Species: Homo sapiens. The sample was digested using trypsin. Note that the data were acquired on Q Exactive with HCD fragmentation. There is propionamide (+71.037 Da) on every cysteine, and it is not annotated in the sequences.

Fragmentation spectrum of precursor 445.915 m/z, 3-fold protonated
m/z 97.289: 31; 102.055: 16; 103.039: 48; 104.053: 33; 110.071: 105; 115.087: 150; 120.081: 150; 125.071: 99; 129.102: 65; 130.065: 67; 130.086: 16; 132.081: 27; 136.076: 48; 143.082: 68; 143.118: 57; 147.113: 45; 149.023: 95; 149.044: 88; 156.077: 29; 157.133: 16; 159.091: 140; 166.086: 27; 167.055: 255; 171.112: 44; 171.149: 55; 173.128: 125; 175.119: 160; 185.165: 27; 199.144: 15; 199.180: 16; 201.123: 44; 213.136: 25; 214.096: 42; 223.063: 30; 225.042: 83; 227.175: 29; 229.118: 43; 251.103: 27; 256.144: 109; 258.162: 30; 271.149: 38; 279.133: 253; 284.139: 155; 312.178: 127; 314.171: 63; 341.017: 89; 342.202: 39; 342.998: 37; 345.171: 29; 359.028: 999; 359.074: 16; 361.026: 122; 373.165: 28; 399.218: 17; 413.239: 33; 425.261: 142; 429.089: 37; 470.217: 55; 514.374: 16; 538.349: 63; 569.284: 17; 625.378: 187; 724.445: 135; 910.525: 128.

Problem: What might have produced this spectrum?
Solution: AAPWWVSLLHR (very high)

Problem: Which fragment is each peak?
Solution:
- imm H, 110.071
- a2, 115.087
- b2-H2O, 125.071
- b2, 143.082
- imm W, 159.091
- y1, 175.119
- y3++, 213.136
- y2, 312.178
- y3, 425.261
- int(PWW), 470.217
- y4, 538.349
- int(PWWV), 569.284
- y5, 625.378
- y6, 724.445
- y7, 910.525

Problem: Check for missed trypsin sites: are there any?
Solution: Zero.